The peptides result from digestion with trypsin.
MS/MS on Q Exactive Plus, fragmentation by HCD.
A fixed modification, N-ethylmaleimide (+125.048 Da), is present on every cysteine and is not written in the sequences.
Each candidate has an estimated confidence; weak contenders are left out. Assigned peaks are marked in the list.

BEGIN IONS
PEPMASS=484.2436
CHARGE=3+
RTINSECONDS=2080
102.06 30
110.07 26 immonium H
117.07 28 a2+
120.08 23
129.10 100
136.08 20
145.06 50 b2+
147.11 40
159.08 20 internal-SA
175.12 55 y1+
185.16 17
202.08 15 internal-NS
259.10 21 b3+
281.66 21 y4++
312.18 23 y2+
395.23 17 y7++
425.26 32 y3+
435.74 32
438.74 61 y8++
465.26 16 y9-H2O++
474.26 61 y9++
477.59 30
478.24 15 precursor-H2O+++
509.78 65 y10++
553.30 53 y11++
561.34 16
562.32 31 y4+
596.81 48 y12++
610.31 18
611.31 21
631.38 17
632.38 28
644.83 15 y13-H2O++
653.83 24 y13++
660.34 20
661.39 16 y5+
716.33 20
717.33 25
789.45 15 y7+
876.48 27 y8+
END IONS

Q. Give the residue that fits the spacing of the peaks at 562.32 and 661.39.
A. The interval measures 99.07 and matches valine (V), residue mass 99.07.

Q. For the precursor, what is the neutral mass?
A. Neutral mass = 3 × (m/z − 1.00728) = 1449.709 Da.

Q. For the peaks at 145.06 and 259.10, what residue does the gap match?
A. gap=114.04; residue=asparagine (N); residue mass=114.04

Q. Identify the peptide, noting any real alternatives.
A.
1) SGNSSAASGAVHLHR (confidence 0.99)

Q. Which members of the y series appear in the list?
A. y1, y2, y3, y4, y5, y7, y8, y9, y10, y11, y12 and y13.

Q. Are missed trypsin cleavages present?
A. No, none.

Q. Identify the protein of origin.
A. Mitogen-activated protein kinase kinase kinase (slpr, Q95UN8), residues 770 to 784.

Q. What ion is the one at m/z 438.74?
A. Peak at m/z 438.74, assigned y8++: the last 8 residues (SGAVHLHR), charge 2+.